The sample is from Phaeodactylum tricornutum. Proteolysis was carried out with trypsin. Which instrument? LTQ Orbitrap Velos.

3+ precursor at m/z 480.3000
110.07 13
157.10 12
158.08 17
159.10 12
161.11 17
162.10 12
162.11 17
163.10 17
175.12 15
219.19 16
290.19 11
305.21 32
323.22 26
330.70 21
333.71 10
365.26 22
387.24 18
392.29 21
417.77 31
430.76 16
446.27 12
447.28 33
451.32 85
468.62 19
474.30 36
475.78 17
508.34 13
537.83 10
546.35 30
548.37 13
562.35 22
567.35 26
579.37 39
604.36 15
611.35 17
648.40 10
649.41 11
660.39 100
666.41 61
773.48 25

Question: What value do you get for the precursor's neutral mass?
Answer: With 1.00728 as the proton mass, (m/z − 1.00728) × 3 = 1437.878 Da.

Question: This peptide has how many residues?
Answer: Peptide length = 8 residues.

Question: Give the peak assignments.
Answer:
451.32  y1
579.37  y2
290.19  y2(2+)
666.41  y3
333.71  y3(2+)
447.28  b2
546.35  b3
660.39  b4
773.48  b5
562.35  y2-17
474.30  prec-18(3+)
305.21  intact tag

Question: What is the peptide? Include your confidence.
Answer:
- [+304.2054]-AAVNLSQK[+304.2054]	confident, 99%

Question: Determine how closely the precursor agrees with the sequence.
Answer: Taking 480.2994 as the calculated m/z, the error equals +1.2 ppm.